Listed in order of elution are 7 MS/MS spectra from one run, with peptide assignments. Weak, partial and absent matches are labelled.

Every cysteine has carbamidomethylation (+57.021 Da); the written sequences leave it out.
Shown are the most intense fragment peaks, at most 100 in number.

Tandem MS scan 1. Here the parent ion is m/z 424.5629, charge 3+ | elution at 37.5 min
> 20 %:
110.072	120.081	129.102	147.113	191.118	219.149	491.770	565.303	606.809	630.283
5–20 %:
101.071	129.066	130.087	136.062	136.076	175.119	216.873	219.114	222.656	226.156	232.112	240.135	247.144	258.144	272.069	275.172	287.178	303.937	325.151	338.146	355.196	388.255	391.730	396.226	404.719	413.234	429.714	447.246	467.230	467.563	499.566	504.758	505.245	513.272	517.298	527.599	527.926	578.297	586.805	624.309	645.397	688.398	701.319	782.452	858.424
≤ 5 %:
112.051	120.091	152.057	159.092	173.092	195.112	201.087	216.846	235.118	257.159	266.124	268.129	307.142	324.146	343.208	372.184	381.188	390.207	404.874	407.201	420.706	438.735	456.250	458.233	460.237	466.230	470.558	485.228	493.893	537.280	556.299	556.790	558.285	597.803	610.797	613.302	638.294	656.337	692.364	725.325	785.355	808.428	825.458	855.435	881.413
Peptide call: [Carbamyl]-VFAEHKEIQK, probability 0.45 or VFAEHK[Carbamyl]EIQK, probability 0.40 or other, probability 0.15
Localization is not certain.
Fragment annotation for the leading candidate: y1+ (147.113), y2+ (275.172), y3+ (388.255), y4+ (517.298), y5+ (645.397), y6+ (782.452), y6++ (391.730), y7++ (456.250), y8++ (491.770), y9++ (565.303), y1-H2O+ (129.102), y1-NH3+ (130.087), y2-H2O+ (257.159), y2-NH3+ (258.144), y7-H2O++ (447.246), y9-H2O++ (556.299), y9-NH3++ (556.790), int AEH (338.146), Imm-Q (101.071), Imm-H (110.072), Imm-F (120.081)

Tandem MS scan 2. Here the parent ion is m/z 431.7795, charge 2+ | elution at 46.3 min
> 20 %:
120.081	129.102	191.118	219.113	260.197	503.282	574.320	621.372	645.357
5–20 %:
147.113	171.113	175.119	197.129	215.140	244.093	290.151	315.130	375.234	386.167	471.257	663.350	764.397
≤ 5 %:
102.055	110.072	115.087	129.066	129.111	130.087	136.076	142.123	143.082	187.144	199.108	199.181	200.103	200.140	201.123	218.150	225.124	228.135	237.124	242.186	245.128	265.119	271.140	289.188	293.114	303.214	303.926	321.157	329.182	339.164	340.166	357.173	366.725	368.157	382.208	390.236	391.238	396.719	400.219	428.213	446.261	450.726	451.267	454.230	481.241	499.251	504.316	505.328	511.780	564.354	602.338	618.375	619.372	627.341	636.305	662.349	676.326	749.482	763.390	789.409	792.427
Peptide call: IKGILYR, probability 0.55 or other, probability 0.45
Fragment annotation: y1+ (175.119), y3+ (451.267), y4+ (564.354), y5+ (621.372), y6++ (375.234), b2+ (242.186), y2-NH3+ (321.157), y6-NH3++ (366.725), Imm-Y (136.076)

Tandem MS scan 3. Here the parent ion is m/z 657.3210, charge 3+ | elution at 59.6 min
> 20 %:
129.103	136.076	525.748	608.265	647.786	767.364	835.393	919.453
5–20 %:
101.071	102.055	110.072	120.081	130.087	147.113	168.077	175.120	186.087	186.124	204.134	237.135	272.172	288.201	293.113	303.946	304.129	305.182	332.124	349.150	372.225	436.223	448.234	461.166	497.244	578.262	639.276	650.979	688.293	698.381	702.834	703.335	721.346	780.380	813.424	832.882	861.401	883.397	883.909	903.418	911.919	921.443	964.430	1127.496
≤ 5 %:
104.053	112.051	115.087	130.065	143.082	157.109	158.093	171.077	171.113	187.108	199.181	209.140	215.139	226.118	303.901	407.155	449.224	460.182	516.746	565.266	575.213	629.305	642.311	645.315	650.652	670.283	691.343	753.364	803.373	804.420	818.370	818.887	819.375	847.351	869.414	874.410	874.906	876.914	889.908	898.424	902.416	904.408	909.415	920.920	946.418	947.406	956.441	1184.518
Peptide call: RYEEILDAREEEMTGK with an M+1 precursor, probability 0.99
Fragment annotation: y1+ (147.113), y2+ (204.134), y3+ (305.182), y4+ (436.223), y5+ (565.266), y9++ (525.748), b4+ (578.262), b5+ (691.343), b6+ (804.420), b7+ (919.453), b12++ (767.364), b13++ (832.882), b15++ (911.919), y1-H2O+ (129.103), y1-NH3+ (130.087), y2-H2O+ (186.124), y2-NH3+ (187.108), y9-H2O++ (516.746), b14-H2O++ (874.410), parent-H2O+++ (650.979), int YE (293.113), Imm-E (102.055), Imm-M (104.053), Imm-Y (136.076), b14-H2O++ 13C (874.906)

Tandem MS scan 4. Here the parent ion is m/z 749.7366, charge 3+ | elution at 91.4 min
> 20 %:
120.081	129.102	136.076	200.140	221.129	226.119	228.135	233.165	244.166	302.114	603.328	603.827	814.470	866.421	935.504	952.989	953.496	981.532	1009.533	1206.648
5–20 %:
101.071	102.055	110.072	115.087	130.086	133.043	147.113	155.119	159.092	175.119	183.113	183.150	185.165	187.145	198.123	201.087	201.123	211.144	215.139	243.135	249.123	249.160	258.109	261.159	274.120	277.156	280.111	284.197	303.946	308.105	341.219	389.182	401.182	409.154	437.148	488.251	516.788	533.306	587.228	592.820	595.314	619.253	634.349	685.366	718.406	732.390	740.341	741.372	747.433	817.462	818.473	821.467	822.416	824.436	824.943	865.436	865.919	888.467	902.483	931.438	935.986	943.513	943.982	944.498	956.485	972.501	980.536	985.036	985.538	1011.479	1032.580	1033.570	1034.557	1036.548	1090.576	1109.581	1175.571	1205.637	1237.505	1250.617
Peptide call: NLIEQLEQDKGMVITETKR with an M+2 precursor, probability 0.99
Fragment annotation: y1+ (175.119), y4+ (533.306), y5+ (634.349), y6+ (747.433), y9+ (1034.557), y14++ (824.436), y15++ (888.467), y16++ (952.989), y17++ (1009.533), b2+ (228.135), b3+ (341.219), y16-H2O++ (943.982), b11-H2O+ (1250.617), b13-NH3++ (741.372), a2+ (200.140), Imm-Q (101.071), Imm-E (102.055), y14++ 13C (824.943), y16++ 13C (953.496)

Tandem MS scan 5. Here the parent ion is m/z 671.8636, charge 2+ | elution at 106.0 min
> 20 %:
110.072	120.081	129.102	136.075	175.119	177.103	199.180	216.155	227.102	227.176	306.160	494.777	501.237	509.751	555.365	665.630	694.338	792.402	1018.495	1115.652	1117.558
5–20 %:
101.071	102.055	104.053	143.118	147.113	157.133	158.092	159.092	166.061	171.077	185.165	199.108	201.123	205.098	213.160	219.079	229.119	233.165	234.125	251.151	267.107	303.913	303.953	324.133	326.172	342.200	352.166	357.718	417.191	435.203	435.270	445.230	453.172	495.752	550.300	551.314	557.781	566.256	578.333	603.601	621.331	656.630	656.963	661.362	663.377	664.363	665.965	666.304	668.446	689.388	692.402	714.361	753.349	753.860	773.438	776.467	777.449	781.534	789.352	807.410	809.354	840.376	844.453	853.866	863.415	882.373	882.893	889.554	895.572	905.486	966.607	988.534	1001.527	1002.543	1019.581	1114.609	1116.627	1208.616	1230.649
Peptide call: DAHELILDFIR with an M+1 precursor, probability 0.95
Fragment annotation: y1+ (175.119), y3+ (435.270), y4+ (550.300), y5+ (663.377), y6+ (776.467), y7+ (889.554), y9++ (578.333), b3+ (324.133), b4+ (453.172), b5+ (566.256), y1-NH3+ (158.092), b8-H2O++ (445.230), Imm-E (102.055), Imm-H (110.072), Imm-F (120.081)

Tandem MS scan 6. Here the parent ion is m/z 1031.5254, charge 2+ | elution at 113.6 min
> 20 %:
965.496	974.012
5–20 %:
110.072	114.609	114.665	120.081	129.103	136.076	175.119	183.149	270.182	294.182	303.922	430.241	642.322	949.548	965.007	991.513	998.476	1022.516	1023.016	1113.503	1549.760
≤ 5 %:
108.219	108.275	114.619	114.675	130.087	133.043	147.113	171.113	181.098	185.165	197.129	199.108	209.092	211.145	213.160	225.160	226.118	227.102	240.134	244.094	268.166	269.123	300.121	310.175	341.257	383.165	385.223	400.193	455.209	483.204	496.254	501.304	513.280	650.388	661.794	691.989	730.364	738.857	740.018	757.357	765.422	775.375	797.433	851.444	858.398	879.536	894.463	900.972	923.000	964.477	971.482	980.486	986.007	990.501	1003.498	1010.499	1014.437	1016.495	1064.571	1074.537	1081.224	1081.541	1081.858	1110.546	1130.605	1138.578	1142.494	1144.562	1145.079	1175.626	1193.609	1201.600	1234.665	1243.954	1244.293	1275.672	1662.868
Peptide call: DQRLPCVEDYLSAILNR, probability 0.99
Fragment annotation: y1+ (175.119), y8+ (949.548), y9+ (1064.571), y10+ (1193.609), y13+ (1549.760), y13++ (775.375), y14+ (1662.868), y16++ (974.012), b2+ (244.094), b3+ (400.193), b4+ (513.280), b8+ (998.476), b9+ (1113.503), b12++ (738.857), y3-NH3+ (385.223), y10-H2O+ (1175.626), y11-NH3+ (1275.672), y15-H2O++ (900.972), y16-H2O++ (965.007), y16-NH3++ (965.496), b3-NH3+ (383.165), b4-NH3+ (496.254), parent-H2O++ (1022.516), parent-NH3++ (1023.016), int LP-CO (183.149), int LP (211.145), Imm-C(cam) (133.043), Imm-Y (136.076)

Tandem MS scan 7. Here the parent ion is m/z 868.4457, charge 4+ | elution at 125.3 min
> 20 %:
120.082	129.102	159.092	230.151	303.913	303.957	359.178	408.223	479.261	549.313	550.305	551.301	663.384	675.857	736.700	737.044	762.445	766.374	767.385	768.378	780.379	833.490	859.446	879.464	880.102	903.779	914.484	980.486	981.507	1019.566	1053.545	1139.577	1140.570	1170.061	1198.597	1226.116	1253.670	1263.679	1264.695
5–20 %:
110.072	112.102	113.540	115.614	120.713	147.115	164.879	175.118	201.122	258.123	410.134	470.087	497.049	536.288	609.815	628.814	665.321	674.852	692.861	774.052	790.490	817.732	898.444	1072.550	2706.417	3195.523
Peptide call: TKDLVELDPEVEGTKHN[Deamidated]ATEMIWAVLAAFNK, probability 0.55 or TKDLVELDPEVEGTKHNATEMIWAVLAAFNK with an M+1 precursor, probability 0.25 or other, probability 0.20
The 1 Da shift has two readings: isotope or deamidation.
Fragment annotation for the leading candidate: y1+ (147.115), y3+ (408.223), y4+ (479.261), y5+ (550.305), y6+ (663.384), y7+ (762.445), y8+ (833.490), y9+ (1019.566), y11+ (1263.679), b2+ (230.151), b8+ (914.484), b10+ (1140.570), b20+++ (736.700), b21++ (1170.061), b21+++ (780.379), b23+++ (880.102), b24+++ (903.779), y1-H2O+ (129.102), b18-H2O++ (980.486), int WA (258.123), Imm-H (110.072), Imm-F (120.082), Imm-W (159.092)

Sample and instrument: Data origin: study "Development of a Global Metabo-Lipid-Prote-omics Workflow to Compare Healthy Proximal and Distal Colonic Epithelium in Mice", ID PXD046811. Sample organism: Mus musculus. Conditions of this sample: genotype: wild type; health: healthy. Digestion was done with trypsin. Mass spectrometer: Q Exactive HF-X. Fragmentation method: HCD.